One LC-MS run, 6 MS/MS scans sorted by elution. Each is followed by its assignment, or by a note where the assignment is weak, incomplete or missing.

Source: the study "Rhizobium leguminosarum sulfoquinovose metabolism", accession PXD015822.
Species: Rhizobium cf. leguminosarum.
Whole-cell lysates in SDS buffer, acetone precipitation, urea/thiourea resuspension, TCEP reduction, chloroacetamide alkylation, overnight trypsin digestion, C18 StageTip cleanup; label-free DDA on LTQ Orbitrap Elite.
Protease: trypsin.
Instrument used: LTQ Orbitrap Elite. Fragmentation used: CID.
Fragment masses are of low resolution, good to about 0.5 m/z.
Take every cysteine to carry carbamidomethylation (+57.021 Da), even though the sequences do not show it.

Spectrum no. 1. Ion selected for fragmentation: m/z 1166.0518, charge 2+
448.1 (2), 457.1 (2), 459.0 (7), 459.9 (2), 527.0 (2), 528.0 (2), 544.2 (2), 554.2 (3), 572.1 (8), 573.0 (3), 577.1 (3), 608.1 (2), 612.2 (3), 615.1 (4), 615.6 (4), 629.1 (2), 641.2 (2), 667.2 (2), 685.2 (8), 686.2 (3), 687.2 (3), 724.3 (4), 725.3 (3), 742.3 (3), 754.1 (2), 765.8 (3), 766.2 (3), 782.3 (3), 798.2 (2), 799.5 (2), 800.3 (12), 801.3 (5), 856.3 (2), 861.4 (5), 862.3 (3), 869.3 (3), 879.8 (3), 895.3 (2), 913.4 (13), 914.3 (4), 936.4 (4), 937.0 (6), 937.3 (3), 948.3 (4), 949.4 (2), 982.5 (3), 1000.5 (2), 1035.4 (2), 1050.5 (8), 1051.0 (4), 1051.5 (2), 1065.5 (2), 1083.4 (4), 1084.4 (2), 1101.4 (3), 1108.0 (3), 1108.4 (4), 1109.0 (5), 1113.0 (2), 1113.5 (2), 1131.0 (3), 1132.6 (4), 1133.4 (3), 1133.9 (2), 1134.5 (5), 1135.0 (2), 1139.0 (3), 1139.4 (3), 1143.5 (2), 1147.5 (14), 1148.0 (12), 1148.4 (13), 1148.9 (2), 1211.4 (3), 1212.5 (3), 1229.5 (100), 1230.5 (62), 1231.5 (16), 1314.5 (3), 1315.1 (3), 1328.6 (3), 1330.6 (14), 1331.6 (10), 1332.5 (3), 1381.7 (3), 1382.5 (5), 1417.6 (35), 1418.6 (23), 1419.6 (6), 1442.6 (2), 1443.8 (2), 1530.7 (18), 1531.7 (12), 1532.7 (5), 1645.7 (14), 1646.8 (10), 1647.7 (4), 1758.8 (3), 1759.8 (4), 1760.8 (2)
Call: DDLDIIDISTPPSSHFELCR with an M+1 precursor
Match confidence: almost certain, 99%
Elemental formula: C100H156N26O36S
Calculated monoisotopic mass: 2329.0896 Da
Ion assignments:
| m/z | ion |
|---|---|
| 544.2 | a5+ |
| 554.2 | b5-H2O+ |
| 572.1 | b5+ |
| 573.0 | b5+ M+1 |
| 724.3 | y5+ |
| 765.8 | y13++ |
| 782.3 | b7-H2O+ |
| 800.3 | b7+ |
| 801.3 | b7+ M+1 |
| 861.4 | y6+ |
| 862.3 | y6+ M+1 |
| 895.3 | b8-H2O+ |
| 913.4 | b8+ |
| 914.3 | b8+ M+1 |
| 936.4 | y16++ |
| 948.3 | y7+ |
| 949.4 | y7+ M+1 |
| 982.5 | b9-H2O+ |
| 1000.5 | b9+ |
| 1035.4 | y8+ |
| 1050.5 | y18++ |
| 1083.4 | b10-H2O+ |
| 1084.4 | b10-H2O+ M+1 |
| 1108.0 | y19++ |
| 1132.6 | y9+ |
| 1133.4 | y9+ M+1 |
| 1229.5 | y10+ |
| 1230.5 | y10+ M+1 |
| 1330.6 | y11+ |
| 1331.6 | y11+ M+1 |
| 1417.6 | y12+ |
| 1418.6 | y12+ M+1 |
| 1530.7 | y13+ |
| 1531.7 | y13+ M+1 |
| 1645.7 | y14+ |
| 1646.8 | y14+ M+1 |
| 1758.8 | y15+ |

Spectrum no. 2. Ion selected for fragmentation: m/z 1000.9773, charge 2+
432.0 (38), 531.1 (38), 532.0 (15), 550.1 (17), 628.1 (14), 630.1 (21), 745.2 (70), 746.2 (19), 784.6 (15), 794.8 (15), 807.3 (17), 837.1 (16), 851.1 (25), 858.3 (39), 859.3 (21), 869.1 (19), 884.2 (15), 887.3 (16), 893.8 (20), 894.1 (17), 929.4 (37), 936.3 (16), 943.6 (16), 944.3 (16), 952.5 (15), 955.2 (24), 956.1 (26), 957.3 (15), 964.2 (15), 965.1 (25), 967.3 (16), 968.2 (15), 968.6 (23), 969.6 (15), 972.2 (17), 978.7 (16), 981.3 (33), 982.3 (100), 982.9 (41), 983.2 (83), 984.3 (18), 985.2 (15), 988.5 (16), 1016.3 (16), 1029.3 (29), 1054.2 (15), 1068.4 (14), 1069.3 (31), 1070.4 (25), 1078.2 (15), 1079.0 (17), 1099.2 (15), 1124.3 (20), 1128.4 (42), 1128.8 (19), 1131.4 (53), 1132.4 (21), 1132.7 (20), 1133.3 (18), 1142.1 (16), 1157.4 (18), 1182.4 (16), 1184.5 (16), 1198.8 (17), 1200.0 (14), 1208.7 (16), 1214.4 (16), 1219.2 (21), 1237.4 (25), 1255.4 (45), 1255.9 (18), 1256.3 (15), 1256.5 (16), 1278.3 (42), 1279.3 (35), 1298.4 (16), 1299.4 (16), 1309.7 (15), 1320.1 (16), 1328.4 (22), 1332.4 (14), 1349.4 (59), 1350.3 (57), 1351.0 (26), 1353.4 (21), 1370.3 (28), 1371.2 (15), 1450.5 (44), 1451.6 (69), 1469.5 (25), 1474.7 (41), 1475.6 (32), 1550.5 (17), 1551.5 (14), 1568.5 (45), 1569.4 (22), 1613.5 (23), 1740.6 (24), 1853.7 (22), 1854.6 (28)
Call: VDTAYTAM(+15.99)DSAIDVVGDIK with an M+1 precursor
Match confidence: almost certain, 99%
Elemental formula: C85H138N20O33S
Calculated monoisotopic mass: 1998.9456 Da
Ion assignments:
| m/z | ion |
|---|---|
| 432.0 | y4+ |
| 531.1 | y5+ |
| 550.1 | b5+ |
| 630.1 | y6+ |
| 745.2 | y7+ |
| 746.2 | y7+ M+1 |
| 807.3 | y15++ |
| 851.1 | b8-H2O+ |
| 858.3 | y8+ |
| 859.3 | y8+ M+1 |
| 869.1 | b8+ |
| 929.4 | y9+ |
| 1016.3 | y10+ |
| 1124.3 | b11-H2O+ |
| 1131.4 | y11+ |
| 1132.4 | y11+ M+1 |
| 1142.1 | b11+ |
| 1237.4 | b12-H2O+ |
| 1255.4 | b12+ |
| 1278.3 | y12+ |
| 1279.3 | y12+ M+1 |
| 1332.4 | y13-NH3+ |
| 1349.4 | y13+ |
| 1350.3 | y13+ M+1 |
| 1370.3 | b13+ |
| 1371.2 | b13+ M+1 |
| 1450.5 | y14+ |
| 1469.5 | b14+ |
| 1550.5 | b15-H2O+ |
| 1551.5 | b15-H2O+ M+1 |
| 1568.5 | b15+ |
| 1569.4 | b15+ M+1 |
| 1613.5 | y15+ |
| 1740.6 | b17+ |
| 1853.7 | b18+ |
| 1854.6 | b18+ M+1 |

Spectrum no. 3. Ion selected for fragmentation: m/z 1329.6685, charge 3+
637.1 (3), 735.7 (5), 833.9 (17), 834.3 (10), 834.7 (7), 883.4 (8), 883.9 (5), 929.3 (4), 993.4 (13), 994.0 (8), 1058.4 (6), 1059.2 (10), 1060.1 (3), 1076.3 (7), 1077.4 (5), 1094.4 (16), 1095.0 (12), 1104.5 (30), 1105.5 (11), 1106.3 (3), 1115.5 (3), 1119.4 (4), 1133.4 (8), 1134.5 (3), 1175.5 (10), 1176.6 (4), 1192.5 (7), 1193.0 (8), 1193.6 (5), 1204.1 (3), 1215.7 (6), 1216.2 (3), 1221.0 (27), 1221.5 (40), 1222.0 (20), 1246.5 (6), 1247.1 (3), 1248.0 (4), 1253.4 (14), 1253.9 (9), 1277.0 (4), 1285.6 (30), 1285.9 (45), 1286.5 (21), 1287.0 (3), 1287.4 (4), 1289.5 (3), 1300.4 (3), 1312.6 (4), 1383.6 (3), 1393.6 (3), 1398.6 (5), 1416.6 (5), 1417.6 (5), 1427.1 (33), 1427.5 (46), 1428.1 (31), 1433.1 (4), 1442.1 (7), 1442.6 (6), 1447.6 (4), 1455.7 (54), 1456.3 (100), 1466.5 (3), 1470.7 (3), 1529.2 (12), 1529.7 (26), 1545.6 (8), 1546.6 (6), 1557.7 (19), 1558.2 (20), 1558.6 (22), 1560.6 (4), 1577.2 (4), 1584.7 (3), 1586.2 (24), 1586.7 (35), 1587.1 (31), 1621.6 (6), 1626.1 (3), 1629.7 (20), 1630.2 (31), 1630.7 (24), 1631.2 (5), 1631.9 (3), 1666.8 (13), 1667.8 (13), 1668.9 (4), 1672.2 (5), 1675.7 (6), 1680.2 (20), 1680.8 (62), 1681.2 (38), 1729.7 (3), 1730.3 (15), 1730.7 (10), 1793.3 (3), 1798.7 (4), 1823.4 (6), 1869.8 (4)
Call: VEIGEVTSGGFGPSVEGPVAMGYVPVSHAAPGTLVYAEVR with an M+1 precursor
Match confidence: almost certain, 99%
Elemental formula: C179H277N45O56S
Calculated monoisotopic mass: 3984.9932 Da
Protein match: aminomethyltransferase (gcvT, A0A6P0B383)
Ion assignments:
| m/z | ion |
|---|---|
| 833.9 | y16++ |
| 883.4 | y17++ |
| 993.4 | y19++ |
| 1059.2 | y20++ |
| 1094.4 | y21++ |
| 1104.5 | y10+ |
| 1105.5 | y10+ M+1 |
| 1133.4 | b12+ |
| 1134.5 | b12+ M+1 |
| 1175.5 | y11+ |
| 1176.6 | y11+ M+1 |
| 1221.5 | y24++ |
| 1253.4 | y38+++ |
| 1285.9 | y25++ |
| 1398.6 | b15-H2O+ |
| 1416.6 | b15+ |
| 1417.6 | b15+ M+1 |
| 1427.5 | y28++ |
| 1455.7 | y29++ |
| 1470.7 | y14+ |
| 1529.7 | y30++ |
| 1545.6 | b16+ |
| 1546.6 | b16+ M+1 |
| 1558.2 | y31++ |
| 1584.7 | b17-H2O+ |
| 1586.7 | y32++ |
| 1630.2 | y33++ |
| 1666.8 | y16+ |
| 1667.8 | y16+ M+1 |
| 1680.8 | y34++ |
| 1730.3 | y35++ |
| 1798.7 | b19+ |
| 1869.8 | b20+ |

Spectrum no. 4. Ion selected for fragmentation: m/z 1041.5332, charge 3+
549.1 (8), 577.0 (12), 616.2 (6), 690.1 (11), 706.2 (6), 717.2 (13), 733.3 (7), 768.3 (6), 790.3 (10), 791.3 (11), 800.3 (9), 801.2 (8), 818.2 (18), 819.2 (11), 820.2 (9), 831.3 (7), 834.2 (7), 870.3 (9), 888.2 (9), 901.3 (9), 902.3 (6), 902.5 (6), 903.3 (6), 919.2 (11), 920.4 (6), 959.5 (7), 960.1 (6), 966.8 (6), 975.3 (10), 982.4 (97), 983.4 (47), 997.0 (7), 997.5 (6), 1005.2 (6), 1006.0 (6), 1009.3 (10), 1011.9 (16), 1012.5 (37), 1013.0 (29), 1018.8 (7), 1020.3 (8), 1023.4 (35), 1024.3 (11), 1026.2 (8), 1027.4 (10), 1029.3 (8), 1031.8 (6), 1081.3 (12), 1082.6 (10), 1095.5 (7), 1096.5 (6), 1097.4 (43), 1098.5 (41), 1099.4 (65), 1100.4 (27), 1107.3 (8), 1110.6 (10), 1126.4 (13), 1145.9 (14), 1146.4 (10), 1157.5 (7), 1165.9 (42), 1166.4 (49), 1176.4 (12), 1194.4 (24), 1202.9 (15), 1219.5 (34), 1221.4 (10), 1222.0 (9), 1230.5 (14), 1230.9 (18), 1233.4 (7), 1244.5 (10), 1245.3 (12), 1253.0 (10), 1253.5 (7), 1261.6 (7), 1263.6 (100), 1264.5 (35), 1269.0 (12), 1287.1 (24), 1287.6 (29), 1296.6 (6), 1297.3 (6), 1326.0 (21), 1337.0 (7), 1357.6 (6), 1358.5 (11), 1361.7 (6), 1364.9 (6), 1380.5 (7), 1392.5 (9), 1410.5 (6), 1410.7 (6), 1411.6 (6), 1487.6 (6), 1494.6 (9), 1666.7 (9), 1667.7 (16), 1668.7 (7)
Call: MLFGVLEPTDGHILWQ(+0.98)GQPVAITSPGEAR with an M+2 precursor
Match confidence: about even, 55%
Runners-up: MLFGVLEPTDGHILWQGQ(+0.98)PVAITSPGEAR with an M+2 precursor [less likely, 30%]
Ion assignments, assuming the first:
| m/z | ion |
|---|---|
| 616.2 | y6+ |
| 717.2 | y7+ |
| 790.3 | b7+ |
| 901.3 | y9+ |
| 902.3 | y9+ M+1 |
| 1012.5 | b18++ |
| 1097.4 | y11+ |
| 1110.6 | b20++ |
| 1145.9 | b21++ |
| 1166.4 | y22++ |
| 1202.9 | b22++ |
| 1230.9 | y23++ |
| 1253.0 | b23++ |
| 1287.1 | y24++ |
| 1410.7 | b13+ |

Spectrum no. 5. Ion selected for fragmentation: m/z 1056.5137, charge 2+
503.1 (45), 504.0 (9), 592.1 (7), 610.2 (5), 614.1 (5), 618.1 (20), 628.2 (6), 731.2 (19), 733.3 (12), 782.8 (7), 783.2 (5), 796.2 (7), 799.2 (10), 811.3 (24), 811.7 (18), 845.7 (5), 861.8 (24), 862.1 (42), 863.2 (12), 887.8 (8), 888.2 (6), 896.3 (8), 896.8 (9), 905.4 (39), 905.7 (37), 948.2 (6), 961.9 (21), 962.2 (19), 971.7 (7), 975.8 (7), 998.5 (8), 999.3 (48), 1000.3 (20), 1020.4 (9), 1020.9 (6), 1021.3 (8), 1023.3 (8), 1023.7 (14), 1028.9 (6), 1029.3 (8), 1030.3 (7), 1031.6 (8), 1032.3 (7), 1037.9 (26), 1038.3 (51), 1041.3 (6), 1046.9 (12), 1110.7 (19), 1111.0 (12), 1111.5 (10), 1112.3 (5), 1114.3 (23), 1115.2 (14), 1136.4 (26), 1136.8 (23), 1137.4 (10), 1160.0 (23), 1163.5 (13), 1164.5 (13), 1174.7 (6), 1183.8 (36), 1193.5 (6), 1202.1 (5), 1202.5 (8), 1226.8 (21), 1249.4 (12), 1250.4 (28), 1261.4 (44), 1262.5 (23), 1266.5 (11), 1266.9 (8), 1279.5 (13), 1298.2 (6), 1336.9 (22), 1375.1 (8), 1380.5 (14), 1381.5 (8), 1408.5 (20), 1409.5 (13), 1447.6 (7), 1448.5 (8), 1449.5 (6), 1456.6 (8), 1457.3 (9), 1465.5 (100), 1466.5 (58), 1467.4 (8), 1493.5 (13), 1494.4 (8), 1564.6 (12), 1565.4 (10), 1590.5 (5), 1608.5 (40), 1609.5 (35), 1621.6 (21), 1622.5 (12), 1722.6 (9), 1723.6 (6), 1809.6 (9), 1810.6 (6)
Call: STISTGVGFFDHMLDQLSR with an M+1 precursor
Match confidence: almost certain, 99%
Elemental formula: C92H143N25O30S
Calculated monoisotopic mass: 2110.0153 Da
Ion assignments:
| m/z | ion |
|---|---|
| 503.1 | y4+ |
| 504.0 | y4+ M+1 |
| 618.1 | y5+ |
| 628.2 | b7-H2O+ |
| 731.2 | y6+ |
| 733.3 | y12++ |
| 782.8 | y13++ |
| 811.3 | y14++ |
| 861.8 | y15++ |
| 862.1 | y7+ |
| 863.2 | y7+ M+1 |
| 905.4 | y16++ |
| 961.9 | y17++ |
| 999.3 | y8+ |
| 1000.3 | y8+ M+1 |
| 1046.9 | precursor-H2O++ |
| 1114.3 | y9+ |
| 1115.2 | y9+ M+1 |
| 1249.4 | b12+ |
| 1261.4 | y10+ |
| 1262.5 | y10+ M+1 |
| 1380.5 | b13+ |
| 1381.5 | b13+ M+1 |
| 1408.5 | y11+ |
| 1409.5 | y11+ M+1 |
| 1447.6 | y12-H2O+ |
| 1448.5 | y12-NH3+ |
| 1449.5 | y12-NH3+ M+1 |
| 1465.5 | y12+ |
| 1466.5 | y12+ M+1 |
| 1493.5 | b14+ |
| 1494.4 | b14+ M+1 |
| 1564.6 | y13+ |
| 1565.4 | y13+ M+1 |
| 1590.5 | b15-H2O+ |
| 1608.5 | b15+ |
| 1609.5 | b15+ M+1 |
| 1621.6 | y14+ |
| 1622.5 | y14+ M+1 |
| 1722.6 | y15+ |
| 1723.6 | y15+ M+1 |
| 1809.6 | y16+ |
| 1810.6 | y16+ M+1 |

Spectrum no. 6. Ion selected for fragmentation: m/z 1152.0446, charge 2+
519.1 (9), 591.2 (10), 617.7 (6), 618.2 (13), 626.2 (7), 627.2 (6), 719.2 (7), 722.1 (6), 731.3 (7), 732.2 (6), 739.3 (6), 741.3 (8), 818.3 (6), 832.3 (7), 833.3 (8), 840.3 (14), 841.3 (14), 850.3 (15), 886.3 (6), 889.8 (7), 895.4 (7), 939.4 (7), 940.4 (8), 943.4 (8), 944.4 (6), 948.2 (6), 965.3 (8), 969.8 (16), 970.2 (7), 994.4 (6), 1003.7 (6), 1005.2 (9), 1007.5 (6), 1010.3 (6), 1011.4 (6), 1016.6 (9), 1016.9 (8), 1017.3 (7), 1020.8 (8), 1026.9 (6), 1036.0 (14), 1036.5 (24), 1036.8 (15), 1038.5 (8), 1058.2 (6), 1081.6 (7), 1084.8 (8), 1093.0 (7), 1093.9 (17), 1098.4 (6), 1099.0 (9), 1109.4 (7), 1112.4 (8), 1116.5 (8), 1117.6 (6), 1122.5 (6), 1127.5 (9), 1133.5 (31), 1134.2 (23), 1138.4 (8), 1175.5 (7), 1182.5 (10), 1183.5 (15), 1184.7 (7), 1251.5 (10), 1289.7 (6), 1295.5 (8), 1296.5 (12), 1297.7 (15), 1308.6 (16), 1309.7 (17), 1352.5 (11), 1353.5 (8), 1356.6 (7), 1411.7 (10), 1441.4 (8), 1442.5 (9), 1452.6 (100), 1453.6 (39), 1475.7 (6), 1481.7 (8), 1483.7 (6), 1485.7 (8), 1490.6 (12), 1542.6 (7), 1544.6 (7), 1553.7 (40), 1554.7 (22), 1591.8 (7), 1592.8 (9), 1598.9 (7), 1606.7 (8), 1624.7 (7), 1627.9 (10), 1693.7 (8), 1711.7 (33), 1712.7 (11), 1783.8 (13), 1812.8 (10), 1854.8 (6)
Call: DYQALSATPDQFEAFVADVSK with an M+1 precursor
Match confidence: almost certain, 99%
Elemental formula: C103H152N24O36
Calculated monoisotopic mass: 2301.0801 Da
Ion assignments:
| m/z | ion |
|---|---|
| 519.1 | y5+ |
| 591.2 | b5+ |
| 618.2 | y6+ |
| 731.3 | b7-H2O+ |
| 832.3 | b8-H2O+ |
| 833.3 | b8-NH3+ |
| 850.3 | b8+ |
| 965.3 | y9+ |
| 1093.9 | y20++ |
| 1112.4 | y10+ |
| 1452.6 | y13+ |
| 1453.6 | y13+ M+1 |
| 1553.7 | y14+ |
| 1554.7 | y14+ M+1 |
| 1606.7 | y15-H2O+ |
| 1624.7 | y15+ |
| 1693.7 | y16-H2O+ |
| 1711.7 | y16+ |
| 1712.7 | y16+ M+1 |
| 1783.8 | b16+ |
| 1854.8 | b17+ |